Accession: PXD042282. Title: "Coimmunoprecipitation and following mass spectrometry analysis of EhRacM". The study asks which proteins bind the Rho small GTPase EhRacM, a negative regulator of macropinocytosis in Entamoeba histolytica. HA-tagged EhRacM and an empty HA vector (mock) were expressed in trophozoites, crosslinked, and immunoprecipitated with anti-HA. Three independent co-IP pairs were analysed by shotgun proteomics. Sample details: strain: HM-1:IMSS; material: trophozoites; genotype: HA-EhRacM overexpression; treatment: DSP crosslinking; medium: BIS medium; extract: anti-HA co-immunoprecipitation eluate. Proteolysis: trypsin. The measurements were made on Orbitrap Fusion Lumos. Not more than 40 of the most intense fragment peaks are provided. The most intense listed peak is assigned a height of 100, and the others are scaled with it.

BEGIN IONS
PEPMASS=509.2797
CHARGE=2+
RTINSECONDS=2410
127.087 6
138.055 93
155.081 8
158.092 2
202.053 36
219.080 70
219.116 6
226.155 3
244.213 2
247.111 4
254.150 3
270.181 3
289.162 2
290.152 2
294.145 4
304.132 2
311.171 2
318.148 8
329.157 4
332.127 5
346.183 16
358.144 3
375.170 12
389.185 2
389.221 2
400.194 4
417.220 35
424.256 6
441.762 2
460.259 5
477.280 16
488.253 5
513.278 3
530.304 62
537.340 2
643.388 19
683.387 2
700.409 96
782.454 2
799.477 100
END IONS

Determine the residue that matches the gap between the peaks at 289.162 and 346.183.
The distance between the peaks is 57.021, which fits the residue mass of glycine (G), 57.021.

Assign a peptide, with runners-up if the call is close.
AM[Oxidation]VGIIAGGGR
Confidence: 99%
Also possible: none in contention

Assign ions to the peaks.
155.081 b2-CH4SO+, 158.092 y1-NH3+, 219.080 b2+, 219.116 int. M[Oxidation]V-CO, 247.111 int. M[Oxidation]V, 254.150 b3-CH4SO+, 270.181 int. VGI, 289.162 y3+, 290.152 a3+, 304.132 int. M[Oxidation]VG, 311.171 b4-CH4SO+, 318.148 b3+, 329.157 y4-NH3+, 346.183 y4+, 375.170 b4+, 400.194 y5-NH3+, 417.220 y5+, 424.256 b5-CH4SO+, 460.259 a5+, 477.280 prec-CH4SO++, 488.253 b5+, 513.278 y6-NH3+, 530.304 y6+, 537.340 b6-CH4SO+, 643.388 y7+, 683.387 y8-NH3+, 700.409 y8+, 782.454 y9-NH3+, 799.477 y9+

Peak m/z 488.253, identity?
m/z 488.253 represents b5+, namely the first 5 residues (AMVGI), charge 1+.